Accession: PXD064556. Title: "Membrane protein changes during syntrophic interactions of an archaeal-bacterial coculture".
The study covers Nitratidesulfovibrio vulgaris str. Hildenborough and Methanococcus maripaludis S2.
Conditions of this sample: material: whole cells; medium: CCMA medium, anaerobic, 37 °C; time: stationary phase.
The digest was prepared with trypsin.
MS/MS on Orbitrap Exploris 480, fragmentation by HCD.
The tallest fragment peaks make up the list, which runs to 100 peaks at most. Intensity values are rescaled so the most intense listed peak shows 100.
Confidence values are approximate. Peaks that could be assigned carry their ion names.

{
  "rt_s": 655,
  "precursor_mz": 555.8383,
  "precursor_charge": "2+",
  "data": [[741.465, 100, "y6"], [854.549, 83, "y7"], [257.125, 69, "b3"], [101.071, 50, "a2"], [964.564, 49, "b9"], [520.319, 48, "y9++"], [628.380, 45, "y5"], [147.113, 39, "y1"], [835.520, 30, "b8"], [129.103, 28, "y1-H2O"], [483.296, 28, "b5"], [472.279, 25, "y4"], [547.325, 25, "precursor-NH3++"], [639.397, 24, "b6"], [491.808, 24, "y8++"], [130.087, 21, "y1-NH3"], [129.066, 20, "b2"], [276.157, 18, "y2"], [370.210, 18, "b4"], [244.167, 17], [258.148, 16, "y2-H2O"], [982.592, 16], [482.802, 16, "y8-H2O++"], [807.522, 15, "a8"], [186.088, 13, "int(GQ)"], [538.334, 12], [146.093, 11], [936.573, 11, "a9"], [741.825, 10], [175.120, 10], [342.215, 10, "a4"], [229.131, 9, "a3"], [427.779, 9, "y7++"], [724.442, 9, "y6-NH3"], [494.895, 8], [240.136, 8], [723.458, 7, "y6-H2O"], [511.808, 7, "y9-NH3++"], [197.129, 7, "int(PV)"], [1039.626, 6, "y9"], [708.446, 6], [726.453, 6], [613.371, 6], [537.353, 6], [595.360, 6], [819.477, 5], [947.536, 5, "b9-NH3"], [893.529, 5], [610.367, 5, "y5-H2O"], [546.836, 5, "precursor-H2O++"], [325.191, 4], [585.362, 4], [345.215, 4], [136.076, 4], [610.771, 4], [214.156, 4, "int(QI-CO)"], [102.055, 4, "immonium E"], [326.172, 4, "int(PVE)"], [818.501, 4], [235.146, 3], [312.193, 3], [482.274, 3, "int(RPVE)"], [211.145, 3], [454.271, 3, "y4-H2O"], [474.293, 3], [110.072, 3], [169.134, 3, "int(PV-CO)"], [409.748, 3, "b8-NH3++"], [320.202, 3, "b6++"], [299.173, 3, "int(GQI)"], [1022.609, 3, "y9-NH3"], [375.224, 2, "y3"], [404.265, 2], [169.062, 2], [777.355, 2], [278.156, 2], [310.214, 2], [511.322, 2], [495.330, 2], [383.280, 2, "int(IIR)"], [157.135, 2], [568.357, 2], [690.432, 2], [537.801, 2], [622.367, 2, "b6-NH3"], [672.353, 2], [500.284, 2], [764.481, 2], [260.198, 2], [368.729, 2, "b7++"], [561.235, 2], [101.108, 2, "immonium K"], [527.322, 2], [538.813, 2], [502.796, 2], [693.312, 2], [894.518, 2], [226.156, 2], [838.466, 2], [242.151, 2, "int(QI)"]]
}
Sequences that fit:
1) AGQIIRPVEK	secure, 99%
Elemental formula: C49H87N15O14 | Theoretical neutral mass: 1109.6557 Da | Intensity explained: 81% | Bond coverage: 9 of 9 | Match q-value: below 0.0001 | Protein: Histidinol dehydrogenase (hisD, P60862) | Position in protein: 114-123 | Species: Methanococcus maripaludis | Neutral mass: 1109.662 Da